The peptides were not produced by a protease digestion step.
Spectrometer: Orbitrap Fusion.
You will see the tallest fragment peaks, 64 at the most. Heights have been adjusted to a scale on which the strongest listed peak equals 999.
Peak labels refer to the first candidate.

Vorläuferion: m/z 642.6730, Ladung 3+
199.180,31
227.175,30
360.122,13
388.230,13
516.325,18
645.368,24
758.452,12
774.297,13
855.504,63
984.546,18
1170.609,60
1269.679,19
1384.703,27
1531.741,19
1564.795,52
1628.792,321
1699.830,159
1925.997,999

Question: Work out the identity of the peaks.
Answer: 388.230 [y4], 516.325 [y5 +K], 645.368 [y6 +E], 758.452 [y7 +L], 855.504 [y8 +P], 984.546 [y9 +E], 1170.609 [y11 +GE], 1269.679 [y12 +V], 1384.703 [y13 +D], 1531.741 [y14 +M[+15.9949]], 1628.792 [y15 +P], 1699.830 [y16 +A], 227.175 [b2 +LL], 1564.795 [y15-CH4SO], 199.180 [a2], 1925.997 [p], 360.122 [PM[+15.9949]D internal]

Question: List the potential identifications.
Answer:
- LLAPM[+15.9949]DVGEEPLEKAARA (0.99)

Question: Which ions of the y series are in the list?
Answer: y4, y5, y6, y7, y8, y9, y11, y12, y13, y14, y15 and y16.